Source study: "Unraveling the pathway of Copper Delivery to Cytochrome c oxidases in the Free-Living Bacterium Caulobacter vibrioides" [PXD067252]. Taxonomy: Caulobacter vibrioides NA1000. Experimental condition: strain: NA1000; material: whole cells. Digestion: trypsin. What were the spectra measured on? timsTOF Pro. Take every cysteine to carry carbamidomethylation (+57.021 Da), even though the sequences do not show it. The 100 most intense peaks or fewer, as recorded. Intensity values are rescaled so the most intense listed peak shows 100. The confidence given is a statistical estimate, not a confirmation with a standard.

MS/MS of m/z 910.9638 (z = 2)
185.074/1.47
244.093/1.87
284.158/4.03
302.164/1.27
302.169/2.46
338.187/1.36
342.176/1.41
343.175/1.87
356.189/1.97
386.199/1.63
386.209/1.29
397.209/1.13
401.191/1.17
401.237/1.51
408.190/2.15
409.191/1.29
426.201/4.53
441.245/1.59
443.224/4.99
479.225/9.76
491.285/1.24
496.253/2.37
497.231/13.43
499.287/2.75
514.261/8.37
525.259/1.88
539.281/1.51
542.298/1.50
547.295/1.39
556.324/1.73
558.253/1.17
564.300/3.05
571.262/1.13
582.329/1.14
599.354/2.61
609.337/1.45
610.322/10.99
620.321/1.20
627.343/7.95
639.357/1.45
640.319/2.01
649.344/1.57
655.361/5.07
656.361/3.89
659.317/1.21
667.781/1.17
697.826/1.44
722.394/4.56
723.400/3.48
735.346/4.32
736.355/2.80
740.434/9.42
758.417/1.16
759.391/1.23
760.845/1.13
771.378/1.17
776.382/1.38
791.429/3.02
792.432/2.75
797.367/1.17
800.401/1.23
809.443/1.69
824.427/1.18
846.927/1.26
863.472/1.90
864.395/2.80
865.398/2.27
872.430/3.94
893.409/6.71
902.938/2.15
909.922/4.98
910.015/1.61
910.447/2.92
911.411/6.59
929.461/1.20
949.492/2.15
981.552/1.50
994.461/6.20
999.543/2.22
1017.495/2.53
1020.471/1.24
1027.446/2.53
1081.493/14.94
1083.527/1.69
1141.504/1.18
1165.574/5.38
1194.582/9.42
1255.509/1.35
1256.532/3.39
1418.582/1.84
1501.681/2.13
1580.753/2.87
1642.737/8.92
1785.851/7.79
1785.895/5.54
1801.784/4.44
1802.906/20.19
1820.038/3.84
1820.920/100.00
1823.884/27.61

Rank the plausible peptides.
QLGGSAIISTASDM[Oxidation]QLGR [99%]

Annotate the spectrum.
338.187	b4-H2O
356.189	b4
426.201	b5-NH3
443.224	b5
496.253	b6-H2O
497.231	b6-NH3
514.261	b6
599.354	a7
609.337	b7-H2O
610.322	b7-NH3
620.321	y5
627.343	b7
735.346	y6
736.355	y6 13C
740.434	b8
809.443	b9-H2O
846.927	y17(2+)
893.409	y8
981.552	b11-H2O
994.461	y9
999.543	b11
1017.495	y10-CH4SO
1081.493	y10
1194.582	y11
1820.920	prec
Another precursor seems to contribute: STIVYNNYSDMDQLR [z=2] - b3 302.169, b4 401.237, b5 564.300, y8 1027.446